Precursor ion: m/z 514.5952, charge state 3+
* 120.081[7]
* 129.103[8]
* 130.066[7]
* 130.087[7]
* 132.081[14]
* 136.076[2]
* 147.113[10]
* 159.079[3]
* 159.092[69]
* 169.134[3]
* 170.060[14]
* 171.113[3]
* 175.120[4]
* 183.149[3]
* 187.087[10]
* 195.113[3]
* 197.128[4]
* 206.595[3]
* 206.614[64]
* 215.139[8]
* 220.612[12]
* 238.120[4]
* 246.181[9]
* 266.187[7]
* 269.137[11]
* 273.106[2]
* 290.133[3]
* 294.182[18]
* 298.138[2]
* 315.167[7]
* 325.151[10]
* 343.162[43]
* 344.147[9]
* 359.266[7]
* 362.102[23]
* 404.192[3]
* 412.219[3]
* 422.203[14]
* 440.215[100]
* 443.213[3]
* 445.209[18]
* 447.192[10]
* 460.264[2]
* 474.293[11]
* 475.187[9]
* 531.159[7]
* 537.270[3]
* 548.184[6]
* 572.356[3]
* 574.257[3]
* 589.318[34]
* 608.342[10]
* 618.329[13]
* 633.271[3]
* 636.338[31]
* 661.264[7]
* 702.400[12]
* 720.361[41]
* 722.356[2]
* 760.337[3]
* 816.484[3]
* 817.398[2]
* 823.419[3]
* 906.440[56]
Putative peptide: PTGSPPVWMDDLVK (0.99)
Monoisotopic mass: 1540.7596 Da
Intensity explained: 71%
Bonds covered: 10 of 13
Protein's organism: Homo sapiens
Residues whose order the peaks leave open: P1-S4
Matched peaks: {"440.215": "b(5)", "159.092": "imm W", "906.440": "y(7)", "343.162": "b(4)", "720.361": "y(6)", "589.318": "y(5)", "636.338": "b(7)", "362.102": "internal MDD", "445.209": "y(7)-NH3++", "294.182": "internal PPV", "422.203": "b(5)-H2O", "618.329": "b(7)-H2O", "474.293": "y(4)", "325.151": "b(4)-H2O", "147.113": "y(1)", "608.342": "a(7)", "344.147": "internal DDL", "246.181": "y(2)", "475.187": "internal MDDL", "129.103": "y(1)-H2O", "130.087": "y(1)-NH3", "359.266": "y(3)", "315.167": "a(4)", "548.184": "internal WMDD", "197.128": "internal PV", "238.120": "b(3)-H2O", "412.219": "a(5)", "171.113": "a(2)", "195.113": "internal PP", "443.213": "internal DDLV", "537.270": "b(6)", "169.134": "internal PV-CO"}

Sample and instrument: Origin (species): Homo sapiens. Cleavage enzyme: trypsin. The peptide ions were fragmented by HCD.